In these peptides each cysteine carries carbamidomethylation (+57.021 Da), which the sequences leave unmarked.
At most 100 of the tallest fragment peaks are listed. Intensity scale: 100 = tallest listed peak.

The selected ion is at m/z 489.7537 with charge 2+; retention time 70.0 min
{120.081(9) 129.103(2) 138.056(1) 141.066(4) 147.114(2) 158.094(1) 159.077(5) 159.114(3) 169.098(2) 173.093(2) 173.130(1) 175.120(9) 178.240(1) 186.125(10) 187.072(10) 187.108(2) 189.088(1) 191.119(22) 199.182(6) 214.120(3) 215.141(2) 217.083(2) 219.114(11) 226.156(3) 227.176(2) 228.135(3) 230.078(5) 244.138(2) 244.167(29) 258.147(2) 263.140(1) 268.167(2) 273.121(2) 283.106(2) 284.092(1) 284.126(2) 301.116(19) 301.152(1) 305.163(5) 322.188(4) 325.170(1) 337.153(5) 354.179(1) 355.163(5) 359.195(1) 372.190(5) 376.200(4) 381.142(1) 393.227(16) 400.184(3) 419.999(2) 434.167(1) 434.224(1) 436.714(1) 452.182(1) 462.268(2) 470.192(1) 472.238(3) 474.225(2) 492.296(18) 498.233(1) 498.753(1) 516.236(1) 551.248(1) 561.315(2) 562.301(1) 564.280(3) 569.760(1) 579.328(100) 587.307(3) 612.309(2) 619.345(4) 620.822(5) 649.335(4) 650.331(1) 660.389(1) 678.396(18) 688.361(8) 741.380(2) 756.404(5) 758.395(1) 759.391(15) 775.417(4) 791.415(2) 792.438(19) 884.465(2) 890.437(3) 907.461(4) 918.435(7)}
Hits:
1. ADNVSVAFR (confident)
Chemical formula: C42H67N13O14 | Monoisotopic mass: 977.4930 Da | Error: -0.2 ppm | Matched intensity: 66% | Backbone bonds with an ion: 8 of 8 | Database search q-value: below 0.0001 | Organism: Caenorhabditis elegans | Observed mass: 977.493 Da | Order not shown by the fragments: none
Fragment matches: y5 at 579.328, int. AF-CO at 191.119, b3 at 301.116, y7 at 792.438, y4 at 492.296, y6 at 678.396, y3 at 393.227, int. AF at 219.114, int. NV-CO at 186.125, b2 at 187.072, y1 at 175.120, immonium F at 120.081, a4 at 372.190, int. DN at 230.078, a2 at 159.077, y2-NH3 at 305.163, y8 at 907.461, y3-NH3 at 376.200, y7-NH3 at 775.417, y2 at 322.188, y8-NH3 at 890.437, b4 at 400.184, int. VS-CO at 159.114, int. NV at 214.120, b3-H2O at 283.106, int. VS at 187.108, a3 at 273.121, int. VS-H2O at 169.098, y5-H2O at 561.315, int. SVA at 258.147, y5-NH3 at 562.301, b5-NH3 at 470.192, b3-NH3 at 284.092, y1-NH3 at 158.094, y6-H2O at 660.389, int. NVS at 301.152

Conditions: Source organism: Caenorhabditis elegans. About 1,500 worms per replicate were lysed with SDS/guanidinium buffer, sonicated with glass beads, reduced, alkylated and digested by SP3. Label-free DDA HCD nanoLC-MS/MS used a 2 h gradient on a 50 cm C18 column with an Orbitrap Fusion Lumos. Sample conditions: material: whole body; genotype: wild type; treatment: Pseudomonas lurida MYb11; time: 12 h post L4 (young adult); medium: peptone-free medium plates. Digestion of the proteins employed trypsin. The instrument in this experiment was Orbitrap Fusion Lumos; ions were fragmented by HCD.